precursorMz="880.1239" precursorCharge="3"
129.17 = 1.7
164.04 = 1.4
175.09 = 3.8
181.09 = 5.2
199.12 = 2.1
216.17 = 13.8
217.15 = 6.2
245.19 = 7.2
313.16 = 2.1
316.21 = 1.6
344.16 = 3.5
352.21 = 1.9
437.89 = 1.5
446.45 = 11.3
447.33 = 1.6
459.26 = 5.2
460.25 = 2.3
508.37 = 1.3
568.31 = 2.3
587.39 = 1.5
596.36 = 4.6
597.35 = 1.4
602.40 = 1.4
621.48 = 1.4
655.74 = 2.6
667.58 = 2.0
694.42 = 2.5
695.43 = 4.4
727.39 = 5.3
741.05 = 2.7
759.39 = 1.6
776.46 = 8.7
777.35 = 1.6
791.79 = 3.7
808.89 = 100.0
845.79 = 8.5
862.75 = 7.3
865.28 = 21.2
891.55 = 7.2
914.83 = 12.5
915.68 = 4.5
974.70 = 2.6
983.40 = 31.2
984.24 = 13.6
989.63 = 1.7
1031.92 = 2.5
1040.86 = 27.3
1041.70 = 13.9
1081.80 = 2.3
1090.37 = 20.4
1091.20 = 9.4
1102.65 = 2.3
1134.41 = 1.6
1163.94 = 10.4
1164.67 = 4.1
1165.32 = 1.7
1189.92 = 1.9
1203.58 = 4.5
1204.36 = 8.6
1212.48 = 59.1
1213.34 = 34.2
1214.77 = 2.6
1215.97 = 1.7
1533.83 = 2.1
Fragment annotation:
175.09: y1
891.55: y6
446.45: y6^2+
741.05: y11^2+
791.79: y12^2+
865.28: y13^2+
914.83: y14^2+
983.40: y15^2+
655.74: y15^3+
1040.86: y16^2+
1090.37: y17^2+
727.39: y17^3+
1163.94: y18^2+
776.46: y18^3+
1212.48: y19^2+
808.89: y19^3+
216.17: b2
313.16: b3
1102.65: y8-NH3
1214.77: y9-H2O
199.12: b2-NH3
1215.97: y9-H2O 13C
Leading candidate: SQPFVDHVFTFTILDNRIWFR [99%]
Modifications: none
Calculated monoisotopic mass: 2637.3492 Da
Precursor mass error: +0.2 ppm
Backbone bonds with an ion: 11 of 20
Protein's organism: Homo sapiens
Neutral mass: 2637.350 Da

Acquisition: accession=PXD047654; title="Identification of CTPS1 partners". Species of origin: Homo sapiens. Experimental condition: strain: HEK293T; material: cells; extract: GFP-Trap immunoprecipitate, on-bead tryptic digest. The protease here was trypsin. MS instrument: Orbitrap Fusion | fragmentation: HCD. MS2 resolution: low (0.5 m/z tolerance).